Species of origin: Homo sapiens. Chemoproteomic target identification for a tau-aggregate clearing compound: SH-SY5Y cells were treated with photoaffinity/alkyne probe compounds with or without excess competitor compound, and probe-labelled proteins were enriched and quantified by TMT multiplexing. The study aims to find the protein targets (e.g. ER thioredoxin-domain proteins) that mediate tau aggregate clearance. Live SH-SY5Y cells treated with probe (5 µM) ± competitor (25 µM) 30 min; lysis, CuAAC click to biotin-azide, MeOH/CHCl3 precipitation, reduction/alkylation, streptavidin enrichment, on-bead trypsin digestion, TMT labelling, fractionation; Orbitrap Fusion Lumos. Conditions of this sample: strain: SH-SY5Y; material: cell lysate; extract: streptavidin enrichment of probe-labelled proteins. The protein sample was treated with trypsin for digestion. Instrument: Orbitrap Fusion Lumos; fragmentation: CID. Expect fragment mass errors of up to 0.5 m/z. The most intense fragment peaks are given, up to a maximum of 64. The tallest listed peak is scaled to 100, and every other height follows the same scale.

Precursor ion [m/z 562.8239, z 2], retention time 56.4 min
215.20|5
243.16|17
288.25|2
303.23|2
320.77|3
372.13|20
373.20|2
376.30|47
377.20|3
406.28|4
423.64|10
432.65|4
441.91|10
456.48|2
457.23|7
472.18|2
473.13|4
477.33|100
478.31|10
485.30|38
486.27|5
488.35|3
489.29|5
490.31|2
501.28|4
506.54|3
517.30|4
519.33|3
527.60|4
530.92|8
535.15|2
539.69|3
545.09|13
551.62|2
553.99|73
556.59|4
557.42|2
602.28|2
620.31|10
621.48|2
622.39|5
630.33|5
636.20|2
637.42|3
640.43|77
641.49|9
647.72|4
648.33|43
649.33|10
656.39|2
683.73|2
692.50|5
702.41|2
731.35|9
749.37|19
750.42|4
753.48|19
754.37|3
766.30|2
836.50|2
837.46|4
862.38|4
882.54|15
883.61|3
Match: LEELYTK[+229.1629] (prob. 99%)
Chemical formula: C49[13C]4H86N9[15N]O16
Monoisotopic mass: 1123.6328 Da
Mass error: +0.4 ppm
Taxon: Homo sapiens
Neutral mass: 1123.633 Da
Stretches of unproven order: L1-E2
Explained peaks: 376.30 (y1+) | 477.33 (y2+) | 640.43 (y3+) | 753.48 (y4+) | 882.54 (y5+) | 441.91 (y5++) | 243.16 (b2+) | 372.13 (b3+) | 485.30 (b4+) | 648.33 (b5+) | 749.37 (b6+) | 622.39 (y3-H2O+) | 630.33 (b5-H2O+) | 731.35 (b6-H2O+) | 215.20 (a2+) | 457.23 (a4+) | 620.31 (a5+) | 553.99 (precursor-H2O++) | 373.20 (b3+ M+1) | 377.20 (y1+ M+1) | 478.31 (y2+ M+1) | 486.27 (b4+ M+1) | 641.49 (y3+ M+1) | 649.33 (b5+ M+1) | 750.42 (b6+ M+1) | 754.37 (y4+ M+1) | 883.61 (y5+ M+1)